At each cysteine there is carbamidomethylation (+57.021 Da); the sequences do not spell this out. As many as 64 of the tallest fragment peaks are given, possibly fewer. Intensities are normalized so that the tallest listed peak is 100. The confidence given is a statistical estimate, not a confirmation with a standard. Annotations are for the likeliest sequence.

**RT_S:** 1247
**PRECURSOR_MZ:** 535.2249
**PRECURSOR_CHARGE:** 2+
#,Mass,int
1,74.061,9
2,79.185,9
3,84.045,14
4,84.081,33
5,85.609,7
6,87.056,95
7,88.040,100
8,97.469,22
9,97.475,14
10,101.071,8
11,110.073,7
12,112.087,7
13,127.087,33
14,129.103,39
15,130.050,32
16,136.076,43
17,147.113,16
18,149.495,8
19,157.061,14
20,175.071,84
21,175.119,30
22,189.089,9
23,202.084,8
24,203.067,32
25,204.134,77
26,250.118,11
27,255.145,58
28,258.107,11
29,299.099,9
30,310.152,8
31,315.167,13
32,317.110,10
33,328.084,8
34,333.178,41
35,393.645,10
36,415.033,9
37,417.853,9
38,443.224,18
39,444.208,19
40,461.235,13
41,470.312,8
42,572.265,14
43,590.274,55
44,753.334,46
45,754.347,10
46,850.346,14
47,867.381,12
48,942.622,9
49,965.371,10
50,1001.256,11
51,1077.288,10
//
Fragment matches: 147.11: y(1), 204.13: y(2), 333.18: y(3), 461.24: y(4), 590.27: y(5), 753.33: y(6), 867.38: y(7), 203.07: b(2), 317.11: b(3), 129.10: y(1)-H2O, 315.17: y(3)-H2O, 443.22: y(4)-H2O, 444.21: y(4)-NH3, 572.27: y(5)-H2O, 850.35: y(7)-NH3, 299.10: b(3)-H2O, 88.04: a(1), 175.07: a(2), 258.11: EQ internal, 84.05: immonium E-H2O, 84.08: immonium K-NH3, 87.06: immonium N, 101.07: immonium Q, 136.08: immonium Y
ID: DSNYEQEGK (99%)
Modifications: none
Molecular formula: C43H64N12O20
Error: -0.7 ppm
Share of listed intensity explained: 68%
Backbone bonds with an ion: 7 of 8
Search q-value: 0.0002
Protein match: Metabotropic glutamate receptor 7 (Grm7, Q68ED2)
Location: 399-407
Residues the ladder does not order: D1-S2

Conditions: Taxonomy: Mus musculus. Sample conditions: genotype: wild type. The protein sample was treated with trypsin for digestion. Data were collected with HCD fragmentation on Q Exactive Plus.